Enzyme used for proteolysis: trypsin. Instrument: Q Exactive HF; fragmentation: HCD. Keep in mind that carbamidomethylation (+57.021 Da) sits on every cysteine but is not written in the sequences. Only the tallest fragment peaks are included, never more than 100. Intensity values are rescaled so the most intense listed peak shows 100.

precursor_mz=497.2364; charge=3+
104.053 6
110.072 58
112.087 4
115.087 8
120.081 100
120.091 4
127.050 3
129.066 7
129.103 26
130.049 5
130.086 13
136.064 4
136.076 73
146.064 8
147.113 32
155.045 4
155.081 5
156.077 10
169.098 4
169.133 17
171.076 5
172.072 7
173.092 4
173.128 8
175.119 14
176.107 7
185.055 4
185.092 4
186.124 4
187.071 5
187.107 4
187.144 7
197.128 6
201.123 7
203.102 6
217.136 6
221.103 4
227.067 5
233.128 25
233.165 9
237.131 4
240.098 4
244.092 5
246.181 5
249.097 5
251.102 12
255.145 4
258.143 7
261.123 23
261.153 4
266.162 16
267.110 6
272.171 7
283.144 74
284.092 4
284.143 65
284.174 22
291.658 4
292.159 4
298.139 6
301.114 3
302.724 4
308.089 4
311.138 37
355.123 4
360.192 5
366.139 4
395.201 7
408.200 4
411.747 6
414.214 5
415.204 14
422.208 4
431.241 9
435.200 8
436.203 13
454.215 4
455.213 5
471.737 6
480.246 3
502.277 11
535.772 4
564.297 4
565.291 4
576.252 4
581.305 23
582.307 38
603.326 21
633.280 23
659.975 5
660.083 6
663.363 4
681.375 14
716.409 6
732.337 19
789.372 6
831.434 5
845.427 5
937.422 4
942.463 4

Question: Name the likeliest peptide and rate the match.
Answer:
- NGETEQDITAFHK - almost certain

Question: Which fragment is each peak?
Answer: H immonium at 110.07 | F immonium at 120.08 | y1-H2O at 129.10 | y1-NH3 at 130.09 | y1 at 147.11 | b2-NH3 at 155.05 | b2 at 172.07 | y2-H2O at 266.16 | y2 at 284.17 | b3 at 301.11 | y3-NH3 at 414.21 | y3 at 431.24 | y8-NH3 2+ at 471.74 | y8 2+ at 480.25 | y4 at 502.28 | y9-H2O 2+ at 535.77 | y5 at 603.33 | y6 at 716.41 | y7 at 831.43 | y8-NH3 at 942.46

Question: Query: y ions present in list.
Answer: y1, y2, y3, y4, y5, y6, y7 and y8.

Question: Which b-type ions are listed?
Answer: b2 and b3.

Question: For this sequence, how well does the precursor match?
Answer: Calculated m/z: 497.2354; error: +1.9 ppm.

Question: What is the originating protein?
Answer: SH3 domain-containing protein (CELE_F49E2.2, A6ZJ46, Caenorhabditis elegans), residues 197 to 209.